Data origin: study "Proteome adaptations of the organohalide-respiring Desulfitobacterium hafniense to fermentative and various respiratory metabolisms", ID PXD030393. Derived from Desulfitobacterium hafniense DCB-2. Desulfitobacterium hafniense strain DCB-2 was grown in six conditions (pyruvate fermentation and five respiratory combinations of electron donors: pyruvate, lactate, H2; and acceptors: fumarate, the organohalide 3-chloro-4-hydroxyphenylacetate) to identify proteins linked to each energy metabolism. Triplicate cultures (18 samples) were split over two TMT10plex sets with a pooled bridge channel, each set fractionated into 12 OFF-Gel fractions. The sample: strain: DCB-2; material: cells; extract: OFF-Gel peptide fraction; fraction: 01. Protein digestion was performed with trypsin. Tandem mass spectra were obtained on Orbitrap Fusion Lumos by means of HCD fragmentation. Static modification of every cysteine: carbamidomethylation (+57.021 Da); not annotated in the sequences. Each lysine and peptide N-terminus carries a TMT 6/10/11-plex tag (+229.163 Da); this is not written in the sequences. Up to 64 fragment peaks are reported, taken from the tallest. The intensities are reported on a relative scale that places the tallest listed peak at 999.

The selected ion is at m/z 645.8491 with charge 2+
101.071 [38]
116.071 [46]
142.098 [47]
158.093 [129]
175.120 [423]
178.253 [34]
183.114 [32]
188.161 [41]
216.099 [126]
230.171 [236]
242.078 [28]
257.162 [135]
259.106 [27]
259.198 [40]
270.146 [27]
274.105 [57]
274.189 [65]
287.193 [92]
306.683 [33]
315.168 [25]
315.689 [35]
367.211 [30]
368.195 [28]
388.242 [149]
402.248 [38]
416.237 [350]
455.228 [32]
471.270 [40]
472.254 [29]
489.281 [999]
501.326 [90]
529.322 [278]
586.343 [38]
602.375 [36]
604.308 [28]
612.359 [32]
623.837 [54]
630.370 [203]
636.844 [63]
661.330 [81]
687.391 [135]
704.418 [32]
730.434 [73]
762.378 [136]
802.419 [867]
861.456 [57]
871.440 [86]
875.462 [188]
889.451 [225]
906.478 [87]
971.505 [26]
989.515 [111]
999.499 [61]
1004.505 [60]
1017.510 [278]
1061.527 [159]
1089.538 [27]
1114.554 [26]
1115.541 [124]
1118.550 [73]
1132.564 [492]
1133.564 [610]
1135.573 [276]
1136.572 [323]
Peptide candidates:
* GELTGDSQVR 99%
Mods: only the fixed ones | Calculated monoisotopic mass: 1289.6778 Da | Error: +4.5 ppm | Share of listed intensity explained: 68% | Bonds covered: 9 of 9 | Observed mass: 1289.684 Da | Order not shown by the fragments: none
Labelled peaks: [(175.120, "y1"), (274.189, "y2"), (402.248, "y3"), (489.281, "y4"), (604.308, "y5"), (661.330, "y6"), (762.378, "y7"), (875.462, "y8"), (1004.505, "y9"), (287.193, "b1"), (416.237, "b2"), (529.322, "b3"), (630.370, "b4"), (687.391, "b5"), (802.419, "b6"), (889.451, "b7"), (1017.510, "b8"), (158.093, "y1-NH3"), (257.162, "y2-NH3"), (471.270, "y4-H2O"), (472.254, "y4-NH3"), (612.359, "b4-H2O"), (871.440, "b7-H2O"), (999.499, "b8-H2O"), (259.198, "a1"), (388.242, "a2"), (501.326, "a3"), (602.375, "a4"), (861.456, "a7"), (989.515, "a8"), (636.844, "p-H2O++"), (216.099, "int. SQ"), (274.105, "int. TGD"), (315.168, "int. SQV"), (101.071, "Q immonium"), (230.171, "whole tag")]